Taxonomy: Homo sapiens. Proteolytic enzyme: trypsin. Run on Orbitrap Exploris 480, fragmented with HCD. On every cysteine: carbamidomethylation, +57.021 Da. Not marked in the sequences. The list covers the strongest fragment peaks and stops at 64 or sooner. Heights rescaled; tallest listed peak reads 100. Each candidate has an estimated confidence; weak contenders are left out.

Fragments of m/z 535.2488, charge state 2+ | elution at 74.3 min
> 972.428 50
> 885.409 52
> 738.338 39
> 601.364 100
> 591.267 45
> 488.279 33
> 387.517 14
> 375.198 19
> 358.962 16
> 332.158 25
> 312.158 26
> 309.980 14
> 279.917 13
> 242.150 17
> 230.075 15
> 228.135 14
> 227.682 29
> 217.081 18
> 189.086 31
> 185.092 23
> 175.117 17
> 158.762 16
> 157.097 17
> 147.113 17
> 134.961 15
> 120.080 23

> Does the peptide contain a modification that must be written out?
No modification to report.

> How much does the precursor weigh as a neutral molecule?
The neutral mass is 1068.483 Da, from (m/z − 1.00728) × 2.

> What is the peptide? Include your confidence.
PSFFTDAER - confident, 99%

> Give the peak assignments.
y1+ at 175.117, y3+ at 375.198, y5+ at 591.267, y6+ at 738.338, y7+ at 885.409, y8+ at 972.428, b2+ at 185.092, b3+ at 332.158, a2+ at 157.097, internal-TD-CO at 189.086, internal-TD at 217.081, imm F at 120.080